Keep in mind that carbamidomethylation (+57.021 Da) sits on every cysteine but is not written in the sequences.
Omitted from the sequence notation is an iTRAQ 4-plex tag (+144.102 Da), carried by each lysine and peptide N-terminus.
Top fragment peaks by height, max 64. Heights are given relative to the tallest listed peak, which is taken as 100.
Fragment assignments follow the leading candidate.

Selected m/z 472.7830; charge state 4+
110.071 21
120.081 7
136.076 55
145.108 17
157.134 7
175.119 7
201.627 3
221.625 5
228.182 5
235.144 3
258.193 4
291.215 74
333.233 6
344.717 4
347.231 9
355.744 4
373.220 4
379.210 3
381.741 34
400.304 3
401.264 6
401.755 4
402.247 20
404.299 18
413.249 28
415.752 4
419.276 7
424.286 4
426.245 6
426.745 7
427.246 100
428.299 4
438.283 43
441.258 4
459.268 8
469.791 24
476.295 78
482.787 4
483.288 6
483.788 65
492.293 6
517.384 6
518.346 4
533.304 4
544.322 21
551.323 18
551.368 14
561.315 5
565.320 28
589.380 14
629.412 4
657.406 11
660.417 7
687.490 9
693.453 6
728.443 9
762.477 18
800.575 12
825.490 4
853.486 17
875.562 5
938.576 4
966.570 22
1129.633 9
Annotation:
* 291.215 = y(1) +K
* 419.276 = y(2) +Q
* 476.295 = y(3) +G
* 589.380 = y(4) +I
* 660.417 = y(5) +A
* 693.453 = b(3) +KLY
* 347.231 = b(3)^2
* 853.486 = b(4) +C
* 427.246 = b(4)^2
* 966.570 = b(5) +I
* 483.788 = b(5)^2
* 1129.633 = b(6) +Y
* 565.320 = b(6)^2
* 401.264 = y(2)-H2O
* 402.247 = y(2)-NH3
* 201.627 = y(2)-NH3^2
* 459.268 = y(3)-NH3
* 825.490 = a(4)
* 938.576 = a(5)
* 136.076 = imm(Y)
* 145.108 = tag ion
Interpretation: KLYCIYVAIGQK
P(correct): 99%
Modified residues: only the fixed ones
Formula: C80[13C]9H146N19[15N]3O20S
Calculated mass: 1887.1017 Da
Precursor error: +0.6 ppm
Intensity explained: 57%
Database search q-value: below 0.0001
Measured neutral mass: 1887.103 Da

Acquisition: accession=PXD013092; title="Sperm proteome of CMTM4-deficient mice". The sample was obtained from Mus musculus. Recorded for this sample: material: sperm; itraq mix: Cmtm4 knockout and wild type. Protein digestion was performed with trypsin. Spectrometer: Q Exactive.